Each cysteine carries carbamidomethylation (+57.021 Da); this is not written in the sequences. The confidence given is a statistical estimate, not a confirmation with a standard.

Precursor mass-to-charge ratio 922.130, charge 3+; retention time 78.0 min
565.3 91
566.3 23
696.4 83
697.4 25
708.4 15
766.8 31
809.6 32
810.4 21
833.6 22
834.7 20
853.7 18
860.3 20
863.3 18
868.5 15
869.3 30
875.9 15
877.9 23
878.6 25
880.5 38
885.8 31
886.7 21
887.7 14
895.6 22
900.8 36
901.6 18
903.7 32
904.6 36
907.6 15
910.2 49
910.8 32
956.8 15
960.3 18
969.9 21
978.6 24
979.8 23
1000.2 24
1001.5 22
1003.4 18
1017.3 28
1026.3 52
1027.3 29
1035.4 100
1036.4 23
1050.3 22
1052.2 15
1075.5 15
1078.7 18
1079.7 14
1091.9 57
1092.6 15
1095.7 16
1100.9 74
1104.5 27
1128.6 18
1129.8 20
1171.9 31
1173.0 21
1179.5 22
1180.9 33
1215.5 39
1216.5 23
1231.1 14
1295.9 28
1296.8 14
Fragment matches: 565.3 = y4; 696.4 = y5 +M; 809.6 = y6 +L; 880.5 = y7 +A; 1128.6 = y9 +TM(ox); 1215.5 = y10 +S; 708.4 = y12++ +SI; 978.6 = b20++; 1035.4 = b21++ +L; 1100.9 = b22++ +M; 1180.9 = b23++ +C; 1231.1 = b24++ +T; 1295.9 = b25++ +E; 1026.3 = b21-H2O++; 566.3 = y4 13C; 697.4 = y5 13C; 810.4 = y6 13C; 1216.5 = y10 13C
First choice: LGTLHGGLTATLVDSISTM(ox)ALMCTER, 90%
Molecular formula: C115H198N32O40S3 | Calculated mass: 2763.3605 Da | Share of listed intensity explained: 41% | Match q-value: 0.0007 | Source protein: Acyl-coenzyme A thioesterase 13 (Acot13, Q9CQR4) | Taxon: Mus musculus | Precursor neutral mass: 2763.368 Da | Residues whose order the peaks leave open: L1-D14, S15-I16, T18-M19

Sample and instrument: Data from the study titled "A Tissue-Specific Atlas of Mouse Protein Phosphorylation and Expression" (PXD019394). Sample source (organism): Mus musculus. Recorded for this sample: run type: fraction series; material: brain; extract: whole proteome, in-gel tryptic digest; fraction: 12. Digested with trypsin. Spectra were acquired by CID fragmentation; the instrument was LTQ Orbitrap. Fragment m/z values are accurate only to about 0.5.